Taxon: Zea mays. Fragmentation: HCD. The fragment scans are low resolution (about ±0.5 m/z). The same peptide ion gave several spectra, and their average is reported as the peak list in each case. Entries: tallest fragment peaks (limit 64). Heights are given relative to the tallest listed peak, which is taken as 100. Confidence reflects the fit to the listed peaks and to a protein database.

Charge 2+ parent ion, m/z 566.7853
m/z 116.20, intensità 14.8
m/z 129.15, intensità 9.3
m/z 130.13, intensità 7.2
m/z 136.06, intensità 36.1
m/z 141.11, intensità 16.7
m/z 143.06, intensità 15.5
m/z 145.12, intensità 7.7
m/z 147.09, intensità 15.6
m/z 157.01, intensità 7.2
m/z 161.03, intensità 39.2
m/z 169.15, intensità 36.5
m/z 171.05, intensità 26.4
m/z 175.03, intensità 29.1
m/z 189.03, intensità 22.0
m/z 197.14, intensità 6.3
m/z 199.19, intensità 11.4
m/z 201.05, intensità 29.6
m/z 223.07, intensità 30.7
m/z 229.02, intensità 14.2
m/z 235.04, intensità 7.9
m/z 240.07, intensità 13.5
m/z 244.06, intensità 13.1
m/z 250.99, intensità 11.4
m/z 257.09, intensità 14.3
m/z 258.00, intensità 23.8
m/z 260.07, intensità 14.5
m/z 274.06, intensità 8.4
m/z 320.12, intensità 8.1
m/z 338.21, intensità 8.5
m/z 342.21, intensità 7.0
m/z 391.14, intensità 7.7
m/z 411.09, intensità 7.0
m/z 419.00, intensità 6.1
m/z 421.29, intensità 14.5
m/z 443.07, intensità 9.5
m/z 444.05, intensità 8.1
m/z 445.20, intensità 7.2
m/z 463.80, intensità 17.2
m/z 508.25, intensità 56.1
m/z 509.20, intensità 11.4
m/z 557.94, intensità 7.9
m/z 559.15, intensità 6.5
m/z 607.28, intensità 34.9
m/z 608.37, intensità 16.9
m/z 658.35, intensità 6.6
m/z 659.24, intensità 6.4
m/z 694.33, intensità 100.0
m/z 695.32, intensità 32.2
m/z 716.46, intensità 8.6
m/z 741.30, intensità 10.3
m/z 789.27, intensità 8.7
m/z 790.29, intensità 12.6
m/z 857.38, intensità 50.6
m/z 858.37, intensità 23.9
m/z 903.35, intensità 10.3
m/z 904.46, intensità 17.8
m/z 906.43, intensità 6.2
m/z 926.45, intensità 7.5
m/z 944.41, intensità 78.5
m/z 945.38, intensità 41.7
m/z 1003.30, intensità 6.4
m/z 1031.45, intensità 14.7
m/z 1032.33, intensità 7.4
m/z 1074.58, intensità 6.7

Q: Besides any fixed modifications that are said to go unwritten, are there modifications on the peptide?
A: The answer is no.

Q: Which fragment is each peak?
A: 694.33 (y6); 944.41 (y8); 508.25 (y4); 857.38 (y7); 945.38 (y8 M+1); 161.03 (a2); 136.06 (immonium Y); 607.28 (y5); 695.32 (y6 M+1); 175.03 (y1); 171.05 (b2-H2O); 858.37 (y7 M+1); 258.00 (b3-H2O); 189.03 (b2); 463.80 (y8-H2O++); 608.37 (y5 M+1); 1031.45 (y9); 421.29 (y3); 257.09 (y2-NH3); 509.20 (y4 M+1); 274.06 (y2); 557.94 (precursor-H2O++); 926.45 (y8-H2O); 1032.33 (y9 M+1); 157.01 (y1-H2O); 411.09 (a4)

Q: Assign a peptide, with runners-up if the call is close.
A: TSSYSVSFVR (very strong)

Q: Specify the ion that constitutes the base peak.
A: Identity of m/z 694.33: y6 - the last 6 residues (SVSFVR), charge 1+.

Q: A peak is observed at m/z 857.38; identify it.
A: The ion observed at m/z 857.38 is y7. It represents the last 7 residues (YSVSFVR), charge 1+.

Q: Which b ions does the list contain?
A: b2.

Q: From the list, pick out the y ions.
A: y1, y2, y3, y4, y5, y6, y7, y8 and y9.